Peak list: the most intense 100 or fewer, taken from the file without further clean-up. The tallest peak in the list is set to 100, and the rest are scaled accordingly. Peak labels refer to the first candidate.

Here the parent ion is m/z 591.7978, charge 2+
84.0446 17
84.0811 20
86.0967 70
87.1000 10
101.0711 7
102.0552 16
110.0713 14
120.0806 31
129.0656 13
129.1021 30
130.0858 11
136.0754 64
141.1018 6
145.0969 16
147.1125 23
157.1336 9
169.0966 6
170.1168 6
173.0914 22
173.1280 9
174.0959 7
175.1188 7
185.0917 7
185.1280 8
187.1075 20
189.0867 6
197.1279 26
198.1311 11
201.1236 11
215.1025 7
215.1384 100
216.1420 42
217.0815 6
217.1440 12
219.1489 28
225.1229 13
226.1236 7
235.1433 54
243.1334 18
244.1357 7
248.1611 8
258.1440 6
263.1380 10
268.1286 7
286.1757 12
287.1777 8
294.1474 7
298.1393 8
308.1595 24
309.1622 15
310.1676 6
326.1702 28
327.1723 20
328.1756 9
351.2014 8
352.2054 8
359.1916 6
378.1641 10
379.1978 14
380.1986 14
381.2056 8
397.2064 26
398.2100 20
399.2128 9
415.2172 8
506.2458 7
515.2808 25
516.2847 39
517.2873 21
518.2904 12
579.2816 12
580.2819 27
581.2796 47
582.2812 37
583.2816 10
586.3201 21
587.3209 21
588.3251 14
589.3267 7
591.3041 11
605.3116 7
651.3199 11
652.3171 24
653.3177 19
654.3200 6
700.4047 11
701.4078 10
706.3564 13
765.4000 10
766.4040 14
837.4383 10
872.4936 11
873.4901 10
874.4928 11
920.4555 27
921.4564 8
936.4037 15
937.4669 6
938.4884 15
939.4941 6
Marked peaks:
147.1125,y1
248.1611,y2
506.2458,y4
605.3116,y5
706.3564,y6
920.4555,y8
263.1380,b2
378.1641,b3
129.1021,y1-H2O
130.0858,y1-NH3
359.1916,y3-H2O
235.1433,a2
84.0446,immonium E-H2O
84.0811,immonium K-NH3
102.0552,immonium E
136.0754,immonium Y
921.4564,y8 M+1
Proposed peptide: YVDVTVEETK
How sure: confident, 99%
Calculated mass: 1181.5816 Da | Cleavages seen: 7 of 9 | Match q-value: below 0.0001 | Source protein: Si:dkey-87o1.2 (si:dkey-87o1.2, F8W378) | Location: 173-182 | Organism: Danio rerio | Observed mass: 1181.581 Da | Order not fixed by the main ion series: Y1-V2

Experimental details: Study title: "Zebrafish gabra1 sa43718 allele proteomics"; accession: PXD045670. Source organism: Danio rerio. Sample details: material: whole brain homogenate. The protease used was trypsin. Recorded on Q Exactive.